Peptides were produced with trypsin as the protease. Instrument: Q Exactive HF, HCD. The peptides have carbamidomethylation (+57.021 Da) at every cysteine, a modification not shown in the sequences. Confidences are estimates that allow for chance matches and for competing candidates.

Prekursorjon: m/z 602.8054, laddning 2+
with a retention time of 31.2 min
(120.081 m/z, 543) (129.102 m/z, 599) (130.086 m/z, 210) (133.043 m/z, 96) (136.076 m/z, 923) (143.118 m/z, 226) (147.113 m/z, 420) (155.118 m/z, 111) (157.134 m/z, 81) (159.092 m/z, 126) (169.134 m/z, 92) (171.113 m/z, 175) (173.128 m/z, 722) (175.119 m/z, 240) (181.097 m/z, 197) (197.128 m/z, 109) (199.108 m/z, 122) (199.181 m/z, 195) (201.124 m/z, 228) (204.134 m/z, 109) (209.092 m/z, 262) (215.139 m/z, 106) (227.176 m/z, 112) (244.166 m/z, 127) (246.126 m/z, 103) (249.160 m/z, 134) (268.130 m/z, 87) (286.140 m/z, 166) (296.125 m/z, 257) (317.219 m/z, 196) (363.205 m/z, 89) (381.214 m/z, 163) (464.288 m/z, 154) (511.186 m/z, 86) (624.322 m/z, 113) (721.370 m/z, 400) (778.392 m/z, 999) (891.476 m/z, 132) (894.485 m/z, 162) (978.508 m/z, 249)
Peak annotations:
immonium F	120.081
y1-H2O	129.102
y1-NH3	130.086
immonium C(cam)	133.043
int. LG-CO	143.118
y1	147.113
int. LG	171.113
int. SL-CO	173.128
a2	199.108
int. SL	201.124
b2-H2O	209.092
a3	286.140
b3-H2O	296.125
y3	317.219
y4	464.288
y5	624.322
y6	721.370
y7	778.392
y8	891.476
y9	978.508
Candidates: {"EPSLGPCFGLK": 0.99}
Modifications: only the fixed ones; Calculated mass: 1203.5958 Da; Backbone bonds with an ion: 8 of 10; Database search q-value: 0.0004; Measured neutral mass: 1203.596 Da